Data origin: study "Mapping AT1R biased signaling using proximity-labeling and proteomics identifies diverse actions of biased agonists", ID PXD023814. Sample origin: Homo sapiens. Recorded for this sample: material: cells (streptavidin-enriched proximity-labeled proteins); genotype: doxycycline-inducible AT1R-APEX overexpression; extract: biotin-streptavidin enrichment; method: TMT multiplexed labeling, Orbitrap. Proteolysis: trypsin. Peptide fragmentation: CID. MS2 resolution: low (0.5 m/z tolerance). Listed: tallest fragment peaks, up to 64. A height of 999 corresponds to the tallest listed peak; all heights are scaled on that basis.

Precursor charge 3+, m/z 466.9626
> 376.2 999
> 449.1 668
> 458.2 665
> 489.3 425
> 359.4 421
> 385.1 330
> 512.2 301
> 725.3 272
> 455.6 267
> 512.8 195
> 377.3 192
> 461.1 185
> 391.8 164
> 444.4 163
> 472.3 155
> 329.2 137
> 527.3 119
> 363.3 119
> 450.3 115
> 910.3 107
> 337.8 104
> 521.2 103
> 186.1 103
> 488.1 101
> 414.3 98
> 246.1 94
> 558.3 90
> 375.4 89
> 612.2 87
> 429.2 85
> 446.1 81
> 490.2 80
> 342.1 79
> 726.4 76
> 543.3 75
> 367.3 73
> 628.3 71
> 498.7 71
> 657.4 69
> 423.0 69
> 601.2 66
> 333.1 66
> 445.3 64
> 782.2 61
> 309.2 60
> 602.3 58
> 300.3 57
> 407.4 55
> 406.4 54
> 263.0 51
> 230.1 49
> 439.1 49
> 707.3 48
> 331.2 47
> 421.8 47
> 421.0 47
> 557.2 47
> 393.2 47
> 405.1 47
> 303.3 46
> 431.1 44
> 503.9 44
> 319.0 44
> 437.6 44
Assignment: [TMT6plex]-LPDGIGQLK[TMT6plex]
ID confidence: almost certain
Other contenders: none found
PTMs: a TMT 6/10/11-plex tag on the N-terminus and a TMT 6/10/11-plex tag on K9
Formula: C58[13C]8H113N13[15N]2O17
Calculated mass: 1397.8648 Da
Intensity explained: 41%
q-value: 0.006
From protein: Protein scribble homolog (SCRIB, Q14160)
Taxon: Homo sapiens
Stretches of unproven order: L1-G4
Ions assigned:
337.8,y4++
363.3,b5++
376.2,y1+
377.3,y1+ 13C
391.8,b6++
455.6,b7++
461.1,parent-H2O+++
472.3,y2-NH3+
489.3,y2+
490.2,y2+ 13C
512.2,b8++
527.3,a3+
612.2,b4+
707.3,b5-H2O+
725.3,b5+
726.4,b5+ 13C
910.3,b7+